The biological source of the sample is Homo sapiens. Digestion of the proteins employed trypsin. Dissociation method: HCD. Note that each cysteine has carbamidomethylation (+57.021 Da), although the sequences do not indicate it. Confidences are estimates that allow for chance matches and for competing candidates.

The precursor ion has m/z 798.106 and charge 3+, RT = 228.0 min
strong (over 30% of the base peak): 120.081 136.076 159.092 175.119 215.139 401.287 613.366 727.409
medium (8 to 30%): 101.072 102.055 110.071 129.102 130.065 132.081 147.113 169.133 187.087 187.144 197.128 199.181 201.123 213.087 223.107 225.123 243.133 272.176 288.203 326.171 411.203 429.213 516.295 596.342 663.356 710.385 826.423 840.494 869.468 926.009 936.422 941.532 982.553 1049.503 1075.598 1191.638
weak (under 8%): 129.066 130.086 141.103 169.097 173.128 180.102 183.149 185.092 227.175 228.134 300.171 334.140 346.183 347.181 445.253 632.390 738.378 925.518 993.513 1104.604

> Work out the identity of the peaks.
a1 = 102.055; Y immonium = 136.076; W immonium = 159.092; int LS-CO = 173.128; y1 = 175.119; int PD-CO = 185.092; int IL-CO = 199.181; int LS = 201.123; int PD = 213.087; a2 = 215.139; b2-H2O = 225.123; int IL = 227.175; int LN = 228.134; b2 = 243.133; int LW-CO = 272.176; y2 = 288.203; int LW = 300.171; int PDL = 326.171; y3 = 401.287; b3-H2O = 411.203; b3 = 429.213; y5-NH3 = 596.342; y5 = 613.366; y6-NH3 = 710.385; y6 = 727.409; y7 = 840.494; y14^2 = 869.468; b7 = 925.518; y15^2 = 926.009; y8 = 941.532; y16^2 = 982.553; y17^2 = 1075.598; y9 = 1104.604; y10 = 1191.638

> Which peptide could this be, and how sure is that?
1) ELWILNRYLSYTLNPDLIR, firm